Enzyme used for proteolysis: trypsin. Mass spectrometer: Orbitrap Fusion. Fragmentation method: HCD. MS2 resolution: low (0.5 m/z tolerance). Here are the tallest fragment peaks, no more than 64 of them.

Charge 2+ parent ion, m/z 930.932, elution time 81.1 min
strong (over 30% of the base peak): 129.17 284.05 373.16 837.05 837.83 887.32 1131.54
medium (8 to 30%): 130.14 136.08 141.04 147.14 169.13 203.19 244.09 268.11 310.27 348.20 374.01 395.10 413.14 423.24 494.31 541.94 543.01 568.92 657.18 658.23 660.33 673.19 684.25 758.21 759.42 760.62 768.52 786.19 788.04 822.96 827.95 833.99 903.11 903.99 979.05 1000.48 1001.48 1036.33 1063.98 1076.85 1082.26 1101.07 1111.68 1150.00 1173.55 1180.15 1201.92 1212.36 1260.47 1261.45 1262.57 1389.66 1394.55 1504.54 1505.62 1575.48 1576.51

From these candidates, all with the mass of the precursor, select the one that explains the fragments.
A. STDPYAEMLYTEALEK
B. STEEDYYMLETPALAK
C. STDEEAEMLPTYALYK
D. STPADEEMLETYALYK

Answer D: STPADEEMLETYALYK. The number of matched b and y ions is 3 for A, 5 for B, 8 for C and 15 for D.

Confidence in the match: confident, 99%
Explained peaks:
mz,ion
147.14,y(1)+
310.27,y(2)+
423.24,y(3)+
494.31,y(4)+
657.18,y(5)+
758.21,y(6)+
887.32,y(7)+
1000.48,y(8)+
1131.54,y(9)+
1260.47,y(10)+
1389.66,y(11)+
1504.54,y(12)+
1575.48,y(13)+
837.05,y(14)++
129.17,y(1)-H2O+
268.11,b(3)-H2O+
136.08,imm Y
1001.48,y(8)+ 13C
1505.62,y(12)+ 13C
1576.51,y(13)+ 13C